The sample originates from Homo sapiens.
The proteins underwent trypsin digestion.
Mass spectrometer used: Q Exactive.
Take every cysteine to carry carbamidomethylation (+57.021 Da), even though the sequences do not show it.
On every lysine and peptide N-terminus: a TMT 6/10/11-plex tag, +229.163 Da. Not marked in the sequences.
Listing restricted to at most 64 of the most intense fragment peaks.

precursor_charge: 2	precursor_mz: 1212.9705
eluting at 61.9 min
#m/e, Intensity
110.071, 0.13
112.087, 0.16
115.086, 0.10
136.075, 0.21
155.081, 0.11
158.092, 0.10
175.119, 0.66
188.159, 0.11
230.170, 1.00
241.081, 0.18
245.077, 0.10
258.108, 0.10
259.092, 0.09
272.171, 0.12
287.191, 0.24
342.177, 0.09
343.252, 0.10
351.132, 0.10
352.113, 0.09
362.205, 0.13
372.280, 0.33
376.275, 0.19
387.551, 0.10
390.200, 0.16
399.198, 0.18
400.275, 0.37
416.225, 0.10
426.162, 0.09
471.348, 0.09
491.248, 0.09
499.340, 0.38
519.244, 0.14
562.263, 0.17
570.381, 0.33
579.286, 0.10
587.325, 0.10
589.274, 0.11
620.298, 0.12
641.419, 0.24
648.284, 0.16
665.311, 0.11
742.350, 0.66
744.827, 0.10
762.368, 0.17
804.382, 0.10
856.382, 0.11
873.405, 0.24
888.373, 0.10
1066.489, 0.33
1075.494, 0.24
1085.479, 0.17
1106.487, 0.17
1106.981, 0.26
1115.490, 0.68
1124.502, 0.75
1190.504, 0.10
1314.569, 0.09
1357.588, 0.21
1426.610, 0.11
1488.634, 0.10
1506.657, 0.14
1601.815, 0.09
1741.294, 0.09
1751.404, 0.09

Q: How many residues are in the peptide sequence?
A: It has 17 residues.

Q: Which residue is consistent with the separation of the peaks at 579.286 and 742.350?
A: The two peaks differ by 163.064; this matches tyrosine (Y), residue mass 163.063.

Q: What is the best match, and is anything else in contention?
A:
* CEERS(+79.97)PS(+79.97)FGEDYYGPSR, probability 99%

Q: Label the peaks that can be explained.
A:
112.087 → imm(R-NH3)
136.075 → imm(Y)
158.092 → y1-NH3
175.119 → y1
230.170 → whole tag
342.177 → y3-NH3
362.205 → a1
390.200 → b1
399.198 → y4-NH3
416.225 → y4
491.248 → a2
519.244 → b2
562.263 → y5-NH3
579.286 → y5
648.284 → b3
742.350 → y6
804.382 → b4
873.405 → b5-H3PO4
1190.504 → y10

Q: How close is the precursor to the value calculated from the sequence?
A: theoretical_mz=1212.9740; error=-2.9 ppm.

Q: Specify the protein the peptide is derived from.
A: Dual specificity protein kinase CLK3 (CLK3, P49761), residues 72 to 88.

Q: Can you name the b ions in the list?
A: b1, b2, b3 and b4.